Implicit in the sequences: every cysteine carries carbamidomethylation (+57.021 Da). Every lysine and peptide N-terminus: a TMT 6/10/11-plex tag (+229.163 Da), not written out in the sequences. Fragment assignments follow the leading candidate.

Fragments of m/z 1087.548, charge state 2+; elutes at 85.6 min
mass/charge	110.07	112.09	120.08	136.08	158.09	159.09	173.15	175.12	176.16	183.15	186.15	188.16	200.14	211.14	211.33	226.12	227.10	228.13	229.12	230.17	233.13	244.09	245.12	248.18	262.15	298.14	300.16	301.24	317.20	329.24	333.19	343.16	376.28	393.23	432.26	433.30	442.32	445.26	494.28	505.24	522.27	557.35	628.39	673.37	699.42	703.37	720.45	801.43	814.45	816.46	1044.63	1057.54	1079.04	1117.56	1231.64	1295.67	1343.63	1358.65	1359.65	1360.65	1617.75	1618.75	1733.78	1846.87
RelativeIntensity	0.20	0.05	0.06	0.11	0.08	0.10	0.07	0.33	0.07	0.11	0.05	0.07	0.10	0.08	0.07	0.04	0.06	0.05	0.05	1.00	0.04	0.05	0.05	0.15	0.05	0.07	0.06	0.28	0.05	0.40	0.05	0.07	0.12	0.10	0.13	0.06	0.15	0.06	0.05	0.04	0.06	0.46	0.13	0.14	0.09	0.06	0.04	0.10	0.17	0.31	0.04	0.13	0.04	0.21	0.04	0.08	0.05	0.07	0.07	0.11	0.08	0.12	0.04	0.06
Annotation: whole tag at 230.17 | b3 at 557.35 | b1 at 329.24 | y1 at 175.12 | y8 at 816.46 | a1 at 301.24 | y10 at 1117.56 | b6 at 814.45 | b2 at 442.32 | y4 at 432.26 | b8 at 1057.54 | b4 at 628.39 | y15 M+1 at 1618.75 | y12 at 1360.65 | imm W at 159.09 | b5 at 699.42 | y15 at 1617.75 | y1-NH3 at 158.09 | b10 M+1 at 1359.65 | b10 at 1358.65 | y7 at 703.37 | internal LDA at 300.16 | internal DQ at 244.09 | y3 at 333.19 | internal LD at 229.12 | imm R-NH3 at 112.09 | y2 at 262.15 | y2-NH3 at 245.12 | y12-NH3 at 1343.63 | precursor-NH3++ at 1079.04
Candidate peptides:
#1 VLDAADQDWDLAAEVASR	99%
Modifications: only the fixed ones
Formula: C91[13C]4H149N24[15N]O33
Matched intensity: 66%
Backbone bonds with an ion: 13 of 17
Order not shown by the fragments: Q7-D8, W9-D10, A12-E14

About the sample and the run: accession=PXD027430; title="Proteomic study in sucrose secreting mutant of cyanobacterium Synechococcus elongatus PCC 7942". Sampled organism(s): Synechococcus elongatus PCC 7942 = FACHB-805. Sample details: strain: PCC 7942. The sample was digested using trypsin. Recorded on Q Exactive HF.